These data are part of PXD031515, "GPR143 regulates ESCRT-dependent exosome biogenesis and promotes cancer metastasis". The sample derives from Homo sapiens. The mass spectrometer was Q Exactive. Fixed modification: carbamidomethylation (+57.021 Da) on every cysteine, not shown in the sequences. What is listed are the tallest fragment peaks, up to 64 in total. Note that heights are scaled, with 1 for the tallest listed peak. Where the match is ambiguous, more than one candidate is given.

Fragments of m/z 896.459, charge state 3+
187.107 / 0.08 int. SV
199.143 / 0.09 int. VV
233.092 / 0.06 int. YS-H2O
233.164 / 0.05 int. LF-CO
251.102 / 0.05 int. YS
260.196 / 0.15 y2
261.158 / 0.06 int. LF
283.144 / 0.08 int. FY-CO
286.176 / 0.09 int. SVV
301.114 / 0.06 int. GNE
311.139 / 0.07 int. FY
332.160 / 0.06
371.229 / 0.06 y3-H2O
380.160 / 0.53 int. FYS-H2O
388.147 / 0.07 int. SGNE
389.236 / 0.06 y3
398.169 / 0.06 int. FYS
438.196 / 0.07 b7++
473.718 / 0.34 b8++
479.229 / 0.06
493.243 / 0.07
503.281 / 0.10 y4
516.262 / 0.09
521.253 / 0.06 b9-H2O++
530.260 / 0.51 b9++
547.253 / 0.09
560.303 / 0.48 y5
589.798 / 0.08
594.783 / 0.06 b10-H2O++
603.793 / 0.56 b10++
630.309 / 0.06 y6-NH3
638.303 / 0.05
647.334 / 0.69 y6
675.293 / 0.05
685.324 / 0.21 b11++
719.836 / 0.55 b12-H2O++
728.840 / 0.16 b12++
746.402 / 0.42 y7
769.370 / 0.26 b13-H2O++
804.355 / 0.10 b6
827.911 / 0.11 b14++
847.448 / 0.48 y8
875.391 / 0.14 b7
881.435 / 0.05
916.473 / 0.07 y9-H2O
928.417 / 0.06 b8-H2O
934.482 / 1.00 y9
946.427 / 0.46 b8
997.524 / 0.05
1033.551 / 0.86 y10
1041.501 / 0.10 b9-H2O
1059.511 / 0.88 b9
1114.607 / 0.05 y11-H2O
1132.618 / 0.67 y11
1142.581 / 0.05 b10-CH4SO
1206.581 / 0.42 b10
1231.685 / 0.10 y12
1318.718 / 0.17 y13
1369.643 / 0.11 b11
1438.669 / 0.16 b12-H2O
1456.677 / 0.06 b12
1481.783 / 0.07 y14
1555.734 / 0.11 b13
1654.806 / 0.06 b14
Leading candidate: EEM(ox)RELAALFYSVVVSTVSGNELK [confident, 99%]
Chemical formula: C118H191N29O40S | Theoretical neutral mass: 2686.3524 Da | Protein: Proteasome adapter and scaffold protein ECM29 (ECPAS, Q5VYK3) | Species: Homo sapiens